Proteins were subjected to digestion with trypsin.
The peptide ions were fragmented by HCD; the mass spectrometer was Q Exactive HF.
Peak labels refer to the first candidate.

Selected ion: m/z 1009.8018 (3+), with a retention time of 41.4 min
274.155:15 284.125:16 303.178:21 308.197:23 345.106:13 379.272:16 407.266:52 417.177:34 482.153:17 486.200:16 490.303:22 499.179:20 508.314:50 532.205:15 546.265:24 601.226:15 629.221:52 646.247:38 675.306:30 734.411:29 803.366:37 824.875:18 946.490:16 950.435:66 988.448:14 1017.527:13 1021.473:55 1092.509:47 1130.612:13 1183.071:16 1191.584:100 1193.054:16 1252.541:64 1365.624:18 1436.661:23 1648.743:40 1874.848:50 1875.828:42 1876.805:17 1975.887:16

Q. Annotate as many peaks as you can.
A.
y(2) +QR	303.18
y(4) +NE	546.27
y(5) +E	675.31
y(6) +Q	803.37
y(7) +F	950.44
y(8) +A	1021.47
y(9) +A	1092.51
y(10) +C[Carbamidomethyl]	1252.54
y(11) +L	1365.62
y(12) +A	1436.66
y(14) +PD	1648.74
y(14)(2+)	824.88
y(16) +PE	1874.85
y(17) +T	1975.89
y(17)(2+)	988.45
y(21)(2+)	1191.58
b(3) +DDN	345.11
b(5) +PG	499.18
b(6) +F	646.25
y(21)-NH3(2+)	1183.07
b(5)-NH3	482.15
b(6)-NH3	629.22
int. PDA	284.13
int. PPL	308.20
int. PPLV	407.27
int. PPLVT	508.31

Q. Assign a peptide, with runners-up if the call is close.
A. {"DDNPGFPPLVTPEPDALC[Carbamidomethyl]AAFQENEQR": "very high, 99%"}